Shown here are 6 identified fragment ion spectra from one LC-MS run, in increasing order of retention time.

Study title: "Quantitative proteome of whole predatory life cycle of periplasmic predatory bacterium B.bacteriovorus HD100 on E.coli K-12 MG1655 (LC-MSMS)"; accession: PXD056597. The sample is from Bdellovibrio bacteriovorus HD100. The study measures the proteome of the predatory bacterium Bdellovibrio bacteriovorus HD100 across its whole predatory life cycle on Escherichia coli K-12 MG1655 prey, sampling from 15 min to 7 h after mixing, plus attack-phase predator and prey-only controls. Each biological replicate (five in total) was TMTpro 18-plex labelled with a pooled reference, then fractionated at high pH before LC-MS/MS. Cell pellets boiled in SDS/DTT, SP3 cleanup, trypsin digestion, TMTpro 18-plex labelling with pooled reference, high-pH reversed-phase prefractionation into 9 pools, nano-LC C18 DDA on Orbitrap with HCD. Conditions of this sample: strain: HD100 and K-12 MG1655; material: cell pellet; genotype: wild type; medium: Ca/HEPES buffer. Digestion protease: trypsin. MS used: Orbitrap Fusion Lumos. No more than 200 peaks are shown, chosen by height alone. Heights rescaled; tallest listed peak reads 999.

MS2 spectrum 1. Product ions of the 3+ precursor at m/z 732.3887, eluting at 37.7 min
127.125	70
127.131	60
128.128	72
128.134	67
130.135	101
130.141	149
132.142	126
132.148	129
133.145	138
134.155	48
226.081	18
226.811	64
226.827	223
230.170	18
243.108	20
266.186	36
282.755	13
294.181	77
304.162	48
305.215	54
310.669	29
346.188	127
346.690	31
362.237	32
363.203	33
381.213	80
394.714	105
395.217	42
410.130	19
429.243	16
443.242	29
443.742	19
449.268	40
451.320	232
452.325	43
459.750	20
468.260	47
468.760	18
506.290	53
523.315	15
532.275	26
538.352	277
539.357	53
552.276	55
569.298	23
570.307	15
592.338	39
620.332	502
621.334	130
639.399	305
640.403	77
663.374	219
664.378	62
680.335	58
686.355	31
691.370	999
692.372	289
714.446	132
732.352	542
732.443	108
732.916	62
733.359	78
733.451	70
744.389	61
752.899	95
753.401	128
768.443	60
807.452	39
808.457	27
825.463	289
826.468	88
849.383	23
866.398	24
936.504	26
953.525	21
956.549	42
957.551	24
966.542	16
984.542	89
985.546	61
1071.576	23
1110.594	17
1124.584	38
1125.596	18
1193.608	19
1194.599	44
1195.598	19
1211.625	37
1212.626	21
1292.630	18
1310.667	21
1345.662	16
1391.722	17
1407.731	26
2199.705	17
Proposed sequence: [TMTpro]-GSGNAPPVSGNQGETSK[TMTpro]
Conf.: 0.99
Runners-up: none close
Fragment matches:
| m/z | ion |
|---|---|
| 127.125 | reporter |
| 127.131 | reporter |
| 128.128 | reporter |
| 128.134 | reporter |
| 130.135 | reporter |
| 130.141 | reporter |
| 132.142 | reporter |
| 132.148 | reporter |
| 133.145 | reporter |
| 134.155 | reporter |
| 243.108 | internal NQ |
| 294.181 | internal PPV |
| 305.215 | tag ion |
| 362.237 | b1 |
| 381.213 | internal PPVS |
| 449.268 | b2 |
| 451.320 | y1 |
| 452.325 | y1+i |
| 468.260 | y6-H2O(2+) |
| 468.760 | y6-H2O(2+)+i |
| 506.290 | b3 |
| 538.352 | y2 |
| 539.357 | y2+i |
| 552.276 | internal PPVSGN |
| 592.338 | a4 |
| 620.332 | b4 |
| 621.334 | b4+i |
| 639.399 | y3 |
| 640.403 | y3+i |
| 663.374 | a5 |
| 664.378 | a5+i |
| 691.370 | b5 |
| 692.372 | b5+i |
| 744.389 | y12-NH3(2+) |
| 752.899 | y12(2+) |
| 753.401 | y12(2+)+i |
| 768.443 | y4 |
| 807.452 | y5-H2O |
| 808.457 | y5-H2O+i |
| 825.463 | y5 |
| 826.468 | y5+i |
| 936.504 | y6-NH3 |
| 953.525 | y6 |
| 956.549 | a8 |
| 957.551 | a8+i |
| 984.542 | b8 |
| 985.546 | b8+i |
| 1071.576 | b9 |
| 1110.594 | b10-H2O |
| 1124.584 | y8 |
| 1125.596 | y8+i |
| 1193.608 | y9-H2O |
| 1194.599 | y9-NH3 |
| 1195.598 | y9-NH3+i |
| 1211.625 | y9 |
| 1212.626 | y9+i |
| 1407.731 | y11 |

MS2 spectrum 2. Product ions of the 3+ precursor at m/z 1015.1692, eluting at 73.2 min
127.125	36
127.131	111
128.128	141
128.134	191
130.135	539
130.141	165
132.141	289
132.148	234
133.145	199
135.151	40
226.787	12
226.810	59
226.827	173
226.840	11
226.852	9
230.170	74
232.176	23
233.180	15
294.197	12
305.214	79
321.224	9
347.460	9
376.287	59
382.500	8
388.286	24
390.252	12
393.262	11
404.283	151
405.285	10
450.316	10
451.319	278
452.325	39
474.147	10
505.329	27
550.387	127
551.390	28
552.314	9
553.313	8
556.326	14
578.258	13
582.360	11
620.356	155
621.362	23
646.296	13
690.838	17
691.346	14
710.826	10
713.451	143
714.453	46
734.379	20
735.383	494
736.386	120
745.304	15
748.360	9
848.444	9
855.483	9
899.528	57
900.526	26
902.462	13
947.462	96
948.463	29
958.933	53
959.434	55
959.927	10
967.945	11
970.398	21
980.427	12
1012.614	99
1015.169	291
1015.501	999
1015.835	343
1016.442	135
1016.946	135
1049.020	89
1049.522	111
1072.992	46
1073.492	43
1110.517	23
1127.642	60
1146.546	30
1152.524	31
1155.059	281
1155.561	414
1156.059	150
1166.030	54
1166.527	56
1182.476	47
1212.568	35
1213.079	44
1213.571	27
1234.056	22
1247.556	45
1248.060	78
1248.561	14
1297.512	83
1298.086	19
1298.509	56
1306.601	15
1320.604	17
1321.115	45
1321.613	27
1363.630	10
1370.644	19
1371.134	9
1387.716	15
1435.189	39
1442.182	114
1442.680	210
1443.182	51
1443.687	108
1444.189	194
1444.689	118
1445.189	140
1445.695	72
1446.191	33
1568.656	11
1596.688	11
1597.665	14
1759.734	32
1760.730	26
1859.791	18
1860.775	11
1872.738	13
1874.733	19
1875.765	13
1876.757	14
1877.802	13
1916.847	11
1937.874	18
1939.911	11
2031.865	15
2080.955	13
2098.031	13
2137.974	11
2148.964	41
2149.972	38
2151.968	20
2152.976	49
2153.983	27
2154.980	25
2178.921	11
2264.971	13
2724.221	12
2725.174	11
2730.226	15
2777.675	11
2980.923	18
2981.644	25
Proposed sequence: [TMTpro]-VTDDPDYNRGGYGSDDLWYVK[TMTpro]
Conf.: 0.99
Runners-up: none close
Fragment matches:
| m/z | ion |
|---|---|
| 127.125 | reporter |
| 127.131 | reporter |
| 128.128 | reporter |
| 128.134 | reporter |
| 130.135 | reporter |
| 130.141 | reporter |
| 132.141 | reporter |
| 132.148 | reporter |
| 133.145 | reporter |
| 135.151 | reporter |
| 305.214 | tag ion |
| 376.287 | a1 |
| 404.283 | b1 |
| 405.285 | b1+i |
| 451.319 | y1 |
| 452.325 | y1+i |
| 505.329 | b2 |
| 550.387 | y2 |
| 551.390 | y2+i |
| 578.258 | internal DLWY |
| 620.356 | b3 |
| 621.362 | b3+i |
| 646.296 | internal PDYNR |
| 690.838 | b9(2+) |
| 691.346 | b9(2+)+i |
| 713.451 | y3 |
| 714.453 | y3+i |
| 735.383 | b4 |
| 736.386 | b4+i |
| 899.528 | y4 |
| 900.526 | y4+i |
| 947.462 | b6 |
| 948.463 | b6+i |
| 958.933 | b15(2+) |
| 959.434 | b15(2+)+i |
| 1012.614 | y5 |
| 1015.169 | parent(3+) |
| 1015.501 | parent(3+)+i |
| 1015.835 | parent(3+)+2i |
| 1049.020 | y15(2+) |
| 1049.522 | y15(2+)+i |
| 1072.992 | b17(2+) |
| 1073.492 | b17(2+)+i |
| 1110.517 | b7 |
| 1127.642 | y6 |
| 1146.546 | y17-NH3(2+) |
| 1155.059 | y17(2+) |
| 1155.561 | y17(2+)+i |
| 1156.059 | y17(2+)+2i |
| 1166.030 | b18(2+) |
| 1166.527 | b18(2+)+i |
| 1212.568 | y18(2+) |
| 1213.079 | y18(2+)+i |
| 1213.571 | y18(2+)+2i |
| 1247.556 | b19(2+) |
| 1248.060 | b19(2+)+i |
| 1248.561 | b19(2+)+2i |
| 1320.604 | y20(2+) |
| 1321.115 | y20(2+)+i |
| 1321.613 | y20(2+)+2i |
| 1363.630 | b9-NH3 |
| 1916.847 | b15 |
| 2031.865 | b16 |

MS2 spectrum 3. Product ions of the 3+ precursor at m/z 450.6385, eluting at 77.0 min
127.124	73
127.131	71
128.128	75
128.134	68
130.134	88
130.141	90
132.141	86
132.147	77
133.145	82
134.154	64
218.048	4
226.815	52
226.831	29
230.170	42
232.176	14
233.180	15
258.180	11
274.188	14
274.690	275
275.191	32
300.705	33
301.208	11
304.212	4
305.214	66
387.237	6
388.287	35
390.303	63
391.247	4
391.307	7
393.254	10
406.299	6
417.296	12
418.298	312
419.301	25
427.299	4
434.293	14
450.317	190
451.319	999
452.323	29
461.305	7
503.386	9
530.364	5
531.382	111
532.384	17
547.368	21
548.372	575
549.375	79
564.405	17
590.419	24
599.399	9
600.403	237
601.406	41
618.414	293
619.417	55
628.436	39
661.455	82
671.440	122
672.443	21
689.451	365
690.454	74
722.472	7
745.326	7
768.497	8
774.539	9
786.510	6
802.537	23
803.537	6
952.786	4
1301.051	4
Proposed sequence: [TMTpro]-LLSAIPK[TMTpro]
Conf.: 0.90
Runners-up: none close
Fragment matches:
| m/z | ion |
|---|---|
| 127.124 | reporter |
| 127.131 | reporter |
| 128.128 | reporter |
| 128.134 | reporter |
| 130.134 | reporter |
| 130.141 | reporter |
| 132.141 | reporter |
| 132.147 | reporter |
| 133.145 | reporter |
| 134.154 | reporter |
| 274.690 | y2(2+) |
| 275.191 | y2(2+)+i |
| 305.214 | tag ion |
| 390.303 | a1 |
| 391.307 | a1+i |
| 418.298 | b1 |
| 419.301 | b1+i |
| 434.293 | y1-NH3 |
| 503.386 | a2 |
| 530.364 | y2-H2O |
| 531.382 | b2 |
| 532.384 | b2+i |
| 548.372 | y2 |
| 549.375 | y2+i |
| 590.419 | a3 |
| 600.403 | b3-H2O |
| 601.406 | b3-H2O+i |
| 618.414 | b3 |
| 619.417 | b3+i |
| 661.455 | y3 |
| 671.440 | b4-H2O |
| 672.443 | b4-H2O+i |
| 689.451 | b4 |
| 690.454 | b4+i |
| 774.539 | a5 |
| 802.537 | b5 |
| 803.537 | b5+i |

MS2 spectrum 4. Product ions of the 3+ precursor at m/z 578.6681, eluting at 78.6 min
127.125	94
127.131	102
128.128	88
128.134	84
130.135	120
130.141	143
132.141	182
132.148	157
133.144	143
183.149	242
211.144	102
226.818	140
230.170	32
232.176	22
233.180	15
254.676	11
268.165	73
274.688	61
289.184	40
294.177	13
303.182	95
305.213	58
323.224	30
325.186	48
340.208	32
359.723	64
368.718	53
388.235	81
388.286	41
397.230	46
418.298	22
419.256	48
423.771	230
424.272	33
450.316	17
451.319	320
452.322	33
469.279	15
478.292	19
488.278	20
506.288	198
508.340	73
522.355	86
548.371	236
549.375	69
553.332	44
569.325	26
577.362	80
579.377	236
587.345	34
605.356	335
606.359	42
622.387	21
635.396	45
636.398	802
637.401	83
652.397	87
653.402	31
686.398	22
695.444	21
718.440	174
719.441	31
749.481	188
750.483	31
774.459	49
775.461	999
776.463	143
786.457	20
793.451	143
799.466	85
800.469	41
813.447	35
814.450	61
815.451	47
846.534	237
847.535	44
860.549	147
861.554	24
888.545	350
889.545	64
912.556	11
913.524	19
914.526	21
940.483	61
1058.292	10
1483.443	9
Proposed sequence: [TMTpro]-LGFGGGM[Oxidation]VFPK[TMTpro]
Conf.: 0.90
Runners-up: none close
Fragment matches:
| m/z | ion |
|---|---|
| 127.125 | reporter |
| 127.131 | reporter |
| 128.128 | reporter |
| 128.134 | reporter |
| 130.135 | reporter |
| 130.141 | reporter |
| 132.141 | reporter |
| 132.148 | reporter |
| 133.144 | reporter |
| 274.688 | y2(2+) |
| 305.213 | tag ion |
| 418.298 | b1 |
| 451.319 | y1 |
| 452.322 | y1+i |
| 548.371 | y2 |
| 549.375 | y2+i |
| 622.387 | b3 |
| 695.444 | y3 |
| 793.451 | b6 |
| 940.483 | b7 |
Probable second peptide in the scan: [TMTpro]-NSVLGLPLGGAK[TMTpro], 3+, precursor 578.70. Ions: b2 506.288, y2 522.355, y3 579.377, b3 605.356, y4 636.398, b4 718.440, y5 749.481, b5 775.461, y6 846.534, b6 888.545

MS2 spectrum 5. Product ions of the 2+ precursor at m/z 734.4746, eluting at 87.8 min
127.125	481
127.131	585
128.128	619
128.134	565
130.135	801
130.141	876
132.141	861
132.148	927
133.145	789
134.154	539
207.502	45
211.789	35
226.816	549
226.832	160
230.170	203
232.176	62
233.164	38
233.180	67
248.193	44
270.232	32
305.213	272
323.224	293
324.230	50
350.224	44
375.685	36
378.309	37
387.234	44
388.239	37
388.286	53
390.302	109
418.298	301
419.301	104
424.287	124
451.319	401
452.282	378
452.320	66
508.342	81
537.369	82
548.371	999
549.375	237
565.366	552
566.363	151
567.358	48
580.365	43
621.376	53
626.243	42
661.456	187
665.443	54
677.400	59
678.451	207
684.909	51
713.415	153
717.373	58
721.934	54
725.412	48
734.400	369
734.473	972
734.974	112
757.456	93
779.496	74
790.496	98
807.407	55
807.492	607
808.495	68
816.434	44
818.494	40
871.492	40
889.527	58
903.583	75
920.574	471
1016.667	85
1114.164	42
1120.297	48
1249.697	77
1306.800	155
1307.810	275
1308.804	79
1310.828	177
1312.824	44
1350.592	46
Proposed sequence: [TMTpro]-FLLELPK[TMTpro]
Conf.: 0.85
Runners-up: [TMTpro]-FLLEIPK[TMTpro], probability 0.15
Fragment matches (top candidate):
| m/z | ion |
|---|---|
| 127.125 | reporter |
| 127.131 | reporter |
| 128.128 | reporter |
| 128.134 | reporter |
| 130.135 | reporter |
| 130.141 | reporter |
| 132.141 | reporter |
| 132.148 | reporter |
| 133.145 | reporter |
| 134.154 | reporter |
| 305.213 | tag ion |
| 424.287 | a1 |
| 451.319 | y1 |
| 452.282 | b1 |
| 452.320 | y1+i |
| 537.369 | a2 |
| 548.371 | y2 |
| 549.375 | y2+i |
| 565.366 | b2 |
| 661.456 | y3 |
| 678.451 | b3 |
| 734.473 | parent(2+) |
| 734.974 | parent(2+)+i |
| 779.496 | a4 |
| 790.496 | y4 |
| 807.492 | b4 |
| 808.495 | b4+i |
| 903.583 | y5 |
| 920.574 | b5 |
| 1016.667 | y6 |

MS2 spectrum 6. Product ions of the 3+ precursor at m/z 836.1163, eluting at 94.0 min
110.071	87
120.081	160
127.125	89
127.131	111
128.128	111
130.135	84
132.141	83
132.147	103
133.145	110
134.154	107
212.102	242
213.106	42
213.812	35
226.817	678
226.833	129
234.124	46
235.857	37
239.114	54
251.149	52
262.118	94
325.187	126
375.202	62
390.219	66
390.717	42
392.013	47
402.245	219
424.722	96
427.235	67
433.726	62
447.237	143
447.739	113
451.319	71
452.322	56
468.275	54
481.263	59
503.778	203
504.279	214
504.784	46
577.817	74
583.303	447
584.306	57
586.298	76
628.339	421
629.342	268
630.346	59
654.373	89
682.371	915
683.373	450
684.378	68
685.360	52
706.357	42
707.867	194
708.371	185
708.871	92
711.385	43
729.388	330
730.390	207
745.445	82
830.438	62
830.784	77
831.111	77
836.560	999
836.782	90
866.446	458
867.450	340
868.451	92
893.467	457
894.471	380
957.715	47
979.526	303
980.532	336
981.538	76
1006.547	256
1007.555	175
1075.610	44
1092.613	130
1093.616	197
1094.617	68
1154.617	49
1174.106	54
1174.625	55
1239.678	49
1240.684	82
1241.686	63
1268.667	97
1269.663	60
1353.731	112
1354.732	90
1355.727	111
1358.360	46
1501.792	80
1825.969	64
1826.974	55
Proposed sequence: [TMTpro]-YDVPNLFNFLLHTPEGGLR
Conf.: 0.99
Runners-up: none close
Fragment matches:
| m/z | ion |
|---|---|
| 110.071 | imm. H |
| 120.081 | imm. F |
| 127.125 | reporter |
| 127.131 | reporter |
| 128.128 | reporter |
| 130.135 | reporter |
| 132.141 | reporter |
| 132.147 | reporter |
| 133.145 | reporter |
| 134.154 | reporter |
| 212.102 | internal PN |
| 213.106 | internal PN+i |
| 234.124 | internal FN-CO |
| 239.114 | internal HT |
| 251.149 | internal LH |
| 262.118 | internal FN |
| 325.187 | internal PNL |
| 375.202 | internal NLF |
| 402.245 | y4 |
| 424.722 | y8-H2O(2+) |
| 433.726 | y8(2+) |
| 468.275 | b1 |
| 481.263 | y9-H2O(2+) |
| 583.303 | b2 |
| 584.306 | b2+i |
| 586.298 | internal PNLFN |
| 628.339 | y6 |
| 629.342 | y6+i |
| 630.346 | y6+2i |
| 654.373 | a3 |
| 682.371 | b3 |
| 683.373 | b3+i |
| 684.378 | b3+2i |
| 729.388 | y7 |
| 730.390 | y7+i |
| 830.438 | parent-NH3(3+) |
| 866.446 | y8 |
| 867.450 | y8+i |
| 868.451 | y8+2i |
| 893.467 | b5 |
| 894.471 | b5+i |
| 979.526 | y9 |
| 980.532 | y9+i |
| 981.538 | y9+2i |
| 1006.547 | b6 |
| 1007.555 | b6+i |
| 1092.613 | y10 |
| 1239.678 | y11 |
| 1353.731 | y12 |
| 1354.732 | y12+i |
| 1355.727 | y12+2i |